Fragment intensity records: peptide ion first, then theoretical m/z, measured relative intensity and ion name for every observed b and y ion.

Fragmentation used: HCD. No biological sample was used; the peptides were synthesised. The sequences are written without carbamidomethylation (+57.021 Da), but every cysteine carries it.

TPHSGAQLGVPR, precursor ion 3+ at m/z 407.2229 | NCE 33
136.59 1 y2^2
175.12 12 y1
186.12 1 y3^2
199.11 1 b2
240.61 1 b5^2
271.18 1 y5^2
272.17 34 y2
276.13 2 b6^2
336.17 4 b3
340.16 2 b7^2
371.24 8 y3
423.20 2 b4
428.26 100 y4
480.22 4 b5
511.28 1 y10^2
541.35 32 y5
551.26 11 b6
669.40 1 y6
679.32 10 b7
792.40 1 b8
797.46 1 y8
849.42 1 b9
884.49 1 y9

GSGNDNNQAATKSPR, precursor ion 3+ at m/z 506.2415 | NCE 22
145.06 25 b2
294.68 6 y5^2
316.13 8 b4
330.20 11 y6^2
359.20 5 y3
365.71 11 y7^2
429.74 8 y8^2
431.15 7 b5
486.76 20 y9^2
543.79 42 y10^2
601.30 60 y11^2
658.32 37 y12^2
686.83 100 y13^2

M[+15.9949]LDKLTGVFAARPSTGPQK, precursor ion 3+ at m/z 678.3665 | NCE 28
147.11 72 y1
261.13 58 b2
372.22 15 y3
376.15 33 b3
504.25 16 b4
546.79 12 b10^2
580.31 22 y11^2
617.33 21 y6
617.33 21 b5
658.36 45 y13^2
660.36 53 b12^2
708.88 100 y14^2
708.89 100 b13^2
714.38 33 y7
765.43 80 y15^2
829.47 47 y16^2
831.44 75 b16^2
874.47 19 b8
886.99 76 y17^2
943.99 62 b18^2

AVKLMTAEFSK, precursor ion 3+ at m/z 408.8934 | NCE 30
147.11 88 y1
171.11 34 b2
191.11 2 y3^2
234.14 92 y2
291.15 3 y5^2
299.21 12 b3
381.21 100 y3
412.29 48 b4
510.26 83 y4
527.78 33 y9^2
543.33 24 b5
581.29 86 y5
644.38 13 b6
682.34 54 y6
715.42 5 b7
813.38 26 y7
926.47 24 y8

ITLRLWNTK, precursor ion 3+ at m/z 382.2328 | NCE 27
147.11 6 y1
215.14 4 b2
242.67 1 b4^2
248.16 6 y2
362.20 3 y3
409.24 1 y6^2
449.27 1 b7^2
465.78 26 y7^2
484.32 1 b4
499.79 1 b8^2
516.30 100 y8^2
548.28 1 y4
597.41 1 b5
661.37 1 y5
817.47 1 y6
897.53 1 b7
930.55 1 y7